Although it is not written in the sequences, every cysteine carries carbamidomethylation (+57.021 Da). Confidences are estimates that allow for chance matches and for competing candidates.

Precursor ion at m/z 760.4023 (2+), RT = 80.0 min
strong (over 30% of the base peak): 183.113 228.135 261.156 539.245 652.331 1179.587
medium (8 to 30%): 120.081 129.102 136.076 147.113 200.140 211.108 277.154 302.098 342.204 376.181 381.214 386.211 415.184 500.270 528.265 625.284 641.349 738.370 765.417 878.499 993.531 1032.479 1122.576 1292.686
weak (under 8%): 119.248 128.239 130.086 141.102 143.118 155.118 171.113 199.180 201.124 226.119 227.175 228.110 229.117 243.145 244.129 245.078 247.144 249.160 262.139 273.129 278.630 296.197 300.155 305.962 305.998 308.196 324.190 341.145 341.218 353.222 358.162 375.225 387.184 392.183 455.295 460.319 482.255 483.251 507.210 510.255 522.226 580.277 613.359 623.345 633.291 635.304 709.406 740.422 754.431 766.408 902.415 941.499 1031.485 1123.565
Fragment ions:
129.102 → y1-H2O+
130.086 → y1-NH3+
136.076 → imm Y
143.118 → LG-CO internal
147.113 → y1+
171.113 → LG internal
199.180 → II-CO internal
200.140 → a2+
201.124 → DI-CO internal
211.108 → b2-NH3+
227.175 → II internal
228.135 → b2+
229.117 → DI internal
243.145 → y2-H2O+
244.129 → y2-NH3+
245.078 → ED internal
249.160 → LY-CO internal
261.156 → y2+
277.154 → LY internal
300.155 → LGE internal
302.098 → GED internal
324.190 → b3-NH3+
341.218 → b3+
342.204 → DII internal
358.162 → EDI internal
376.181 → y3+
381.214 → b4-NH3+
392.183 → LYD internal
415.184 → LGED internal
510.255 → b5-NH3+
522.226 → y4-NH3+
539.245 → y4+
625.284 → b6-NH3+
635.304 → y5-NH3+
652.331 → y5+
738.370 → b7-NH3+
765.417 → y6+
878.499 → y7+
993.531 → y8+
1122.576 → y9+
1179.587 → y10+
1292.686 → y11+
Putative IDs:
1. LNLGEDIILYDNK, probability 0.50
2. LNLGEDIIIYDNK, probability 0.50
The sequence fits with Ile and with Leu.

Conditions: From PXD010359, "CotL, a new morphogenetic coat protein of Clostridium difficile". Species: Clostridioides difficile 630. Experimental condition: strain: 630; material: spores; extract: total spore proteins, urea 8 M. The protease used was trypsin. Instrument and fragmentation method: Q Exactive HF, HCD.